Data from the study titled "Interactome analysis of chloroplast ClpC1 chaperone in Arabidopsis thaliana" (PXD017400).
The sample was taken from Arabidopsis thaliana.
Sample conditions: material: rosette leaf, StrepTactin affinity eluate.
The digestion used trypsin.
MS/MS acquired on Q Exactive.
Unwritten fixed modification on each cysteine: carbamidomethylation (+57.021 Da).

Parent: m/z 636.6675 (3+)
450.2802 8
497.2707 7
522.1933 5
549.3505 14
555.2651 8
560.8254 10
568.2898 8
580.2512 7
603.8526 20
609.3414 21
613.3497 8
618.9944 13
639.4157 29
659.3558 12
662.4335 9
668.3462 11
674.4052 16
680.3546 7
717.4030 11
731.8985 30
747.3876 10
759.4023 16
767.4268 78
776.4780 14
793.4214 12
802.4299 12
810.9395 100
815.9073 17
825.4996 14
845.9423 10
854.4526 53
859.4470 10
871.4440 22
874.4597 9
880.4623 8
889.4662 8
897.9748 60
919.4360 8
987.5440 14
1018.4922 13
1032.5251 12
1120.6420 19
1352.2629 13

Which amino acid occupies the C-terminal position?
It is lysine (K).

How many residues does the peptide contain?
Residues: 17.

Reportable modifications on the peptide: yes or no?
Yes. Present: acetylation on the N-terminus.

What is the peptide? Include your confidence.
* [Acetyl]-ASSSADNLTDKNIVFRK (almost certain, 99%)

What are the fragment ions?
450.2802 is y3, 549.3505 is y4, 560.8254 is y9^2, 662.4335 is y5, 731.8985 is y12^2, 767.4268 is y13^2, 776.4780 is y6, 802.4299 is y14-17^2, 810.9395 is y14^2, 845.9423 is y15-17^2, 854.4526 is y15^2, 889.4662 is y16-17^2, 897.9748 is y16^2, 1120.6420 is y9

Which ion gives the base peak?
The peak at m/z 810.9395 belongs to y14^2, i.e. the last 14 residues (SADNLTDKNIVFRK), charge 2+.